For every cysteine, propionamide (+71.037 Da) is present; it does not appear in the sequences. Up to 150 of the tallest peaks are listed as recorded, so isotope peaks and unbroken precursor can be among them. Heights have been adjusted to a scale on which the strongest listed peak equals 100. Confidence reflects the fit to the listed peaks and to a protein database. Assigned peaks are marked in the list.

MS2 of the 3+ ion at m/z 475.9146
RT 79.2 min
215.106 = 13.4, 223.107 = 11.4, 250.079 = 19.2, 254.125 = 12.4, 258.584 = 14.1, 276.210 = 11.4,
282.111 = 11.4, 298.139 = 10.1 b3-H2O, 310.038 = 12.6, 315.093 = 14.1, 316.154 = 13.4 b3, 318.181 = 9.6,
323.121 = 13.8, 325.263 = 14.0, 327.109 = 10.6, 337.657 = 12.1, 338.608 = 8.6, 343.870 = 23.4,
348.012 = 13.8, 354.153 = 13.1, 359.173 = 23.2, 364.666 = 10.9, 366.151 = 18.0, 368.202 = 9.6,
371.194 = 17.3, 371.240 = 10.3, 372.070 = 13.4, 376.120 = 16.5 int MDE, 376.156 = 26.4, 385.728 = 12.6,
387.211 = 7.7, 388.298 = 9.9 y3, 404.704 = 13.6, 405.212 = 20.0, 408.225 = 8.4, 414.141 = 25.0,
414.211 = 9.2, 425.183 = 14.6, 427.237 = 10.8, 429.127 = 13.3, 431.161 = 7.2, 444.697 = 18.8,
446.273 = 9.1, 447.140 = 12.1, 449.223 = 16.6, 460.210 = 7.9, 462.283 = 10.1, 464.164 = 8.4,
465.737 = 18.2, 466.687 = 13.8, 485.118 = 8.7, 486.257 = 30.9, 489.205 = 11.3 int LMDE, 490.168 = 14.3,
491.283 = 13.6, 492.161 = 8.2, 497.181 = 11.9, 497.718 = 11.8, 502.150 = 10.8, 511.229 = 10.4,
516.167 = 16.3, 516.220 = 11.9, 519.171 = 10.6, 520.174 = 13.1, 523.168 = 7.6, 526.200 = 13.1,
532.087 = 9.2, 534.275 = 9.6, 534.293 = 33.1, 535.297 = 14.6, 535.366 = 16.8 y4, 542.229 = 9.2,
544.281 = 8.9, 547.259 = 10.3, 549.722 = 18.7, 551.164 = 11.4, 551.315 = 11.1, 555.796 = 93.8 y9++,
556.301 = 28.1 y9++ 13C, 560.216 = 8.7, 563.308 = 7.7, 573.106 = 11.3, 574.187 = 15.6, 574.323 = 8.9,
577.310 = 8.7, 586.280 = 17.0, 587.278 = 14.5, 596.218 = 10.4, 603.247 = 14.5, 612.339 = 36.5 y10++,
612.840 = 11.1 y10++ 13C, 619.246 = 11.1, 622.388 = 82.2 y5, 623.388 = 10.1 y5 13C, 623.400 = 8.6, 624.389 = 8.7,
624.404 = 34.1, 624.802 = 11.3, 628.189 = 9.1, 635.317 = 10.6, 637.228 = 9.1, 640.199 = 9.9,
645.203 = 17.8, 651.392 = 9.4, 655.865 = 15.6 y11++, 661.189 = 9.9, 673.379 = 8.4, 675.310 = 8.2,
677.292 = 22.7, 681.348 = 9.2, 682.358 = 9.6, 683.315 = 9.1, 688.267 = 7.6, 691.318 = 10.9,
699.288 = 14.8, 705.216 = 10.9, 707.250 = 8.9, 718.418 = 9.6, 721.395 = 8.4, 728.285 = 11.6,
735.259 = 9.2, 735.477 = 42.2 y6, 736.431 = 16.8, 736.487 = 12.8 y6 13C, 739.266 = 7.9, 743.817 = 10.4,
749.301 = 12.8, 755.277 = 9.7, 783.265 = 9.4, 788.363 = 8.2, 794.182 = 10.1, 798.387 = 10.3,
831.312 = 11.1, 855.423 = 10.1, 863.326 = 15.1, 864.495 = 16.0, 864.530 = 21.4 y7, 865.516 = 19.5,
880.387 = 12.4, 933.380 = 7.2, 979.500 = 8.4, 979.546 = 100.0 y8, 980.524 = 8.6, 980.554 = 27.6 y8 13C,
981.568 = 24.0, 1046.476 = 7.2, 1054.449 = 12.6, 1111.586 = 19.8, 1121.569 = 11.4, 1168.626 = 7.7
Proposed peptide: DSLMDEISFLKK (very strong, 99%)
Theoretical neutral mass: 1424.7221 Da | Error: -0.1 ppm | Intensity explained: 25% | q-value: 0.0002 | Protein: Neurofilament light polypeptide (NEFL, P07196) | Residues: 214-225 | Observed mass: 1424.722 Da | Residues whose order the peaks leave open: L10-K12

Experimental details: Sample origin: Homo sapiens. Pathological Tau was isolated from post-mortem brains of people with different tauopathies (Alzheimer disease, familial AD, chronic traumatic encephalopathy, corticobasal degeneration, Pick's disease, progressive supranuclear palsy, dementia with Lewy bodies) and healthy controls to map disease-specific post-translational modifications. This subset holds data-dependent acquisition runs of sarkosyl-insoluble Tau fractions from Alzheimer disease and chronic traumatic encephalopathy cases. The protease used was trypsin. What were the spectra measured on? timsTOF Pro.